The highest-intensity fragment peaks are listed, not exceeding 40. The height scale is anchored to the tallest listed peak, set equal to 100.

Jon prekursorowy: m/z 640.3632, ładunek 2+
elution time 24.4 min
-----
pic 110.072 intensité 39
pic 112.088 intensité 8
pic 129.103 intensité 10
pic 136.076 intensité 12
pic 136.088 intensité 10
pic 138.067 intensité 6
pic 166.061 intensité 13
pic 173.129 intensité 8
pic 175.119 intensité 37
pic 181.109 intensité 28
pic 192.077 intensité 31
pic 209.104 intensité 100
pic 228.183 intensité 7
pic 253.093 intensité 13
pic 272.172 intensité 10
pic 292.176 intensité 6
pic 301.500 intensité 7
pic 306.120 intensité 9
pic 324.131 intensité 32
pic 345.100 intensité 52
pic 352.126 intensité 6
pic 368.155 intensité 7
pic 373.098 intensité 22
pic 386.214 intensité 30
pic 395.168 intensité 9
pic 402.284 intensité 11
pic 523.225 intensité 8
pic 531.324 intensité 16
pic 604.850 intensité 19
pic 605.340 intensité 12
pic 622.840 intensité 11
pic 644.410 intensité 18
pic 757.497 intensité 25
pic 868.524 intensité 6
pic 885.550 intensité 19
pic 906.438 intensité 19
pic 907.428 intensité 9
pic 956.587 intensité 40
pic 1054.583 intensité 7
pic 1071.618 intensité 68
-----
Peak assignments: 175.119: y1 +R, 402.284: y3 +KV, 531.324: y4 +E, 644.410: y5 +I, 757.497: y6 +L, 885.550: y7 +Q, 956.587: y8 +A, 1071.618: y9 +D, 604.850: y10²⁺ +H, 209.104: b2 +AH, 324.131: b3 +D, 395.168: b4 +A, 523.225: b5 +Q, 868.524: y7-NH3, 1054.583: y9-NH3, 306.120: b3-H2O, 181.109: a2, 253.093: int(HD), 110.072: H immonium, 112.088: R-NH3 immonium
Assignment: AHDAQLIEKVR, 0.99
Modified residues: none | Formula: C55H94N18O17 | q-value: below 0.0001 | Order not shown by the fragments: K9-V10

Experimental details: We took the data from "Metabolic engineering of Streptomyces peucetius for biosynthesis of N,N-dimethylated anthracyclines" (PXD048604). Taxon: Streptomyces peucetius subsp. caesius. The enzyme used for digestion was trypsin. Spectra were acquired by HCD fragmentation; the instrument was Q Exactive HF.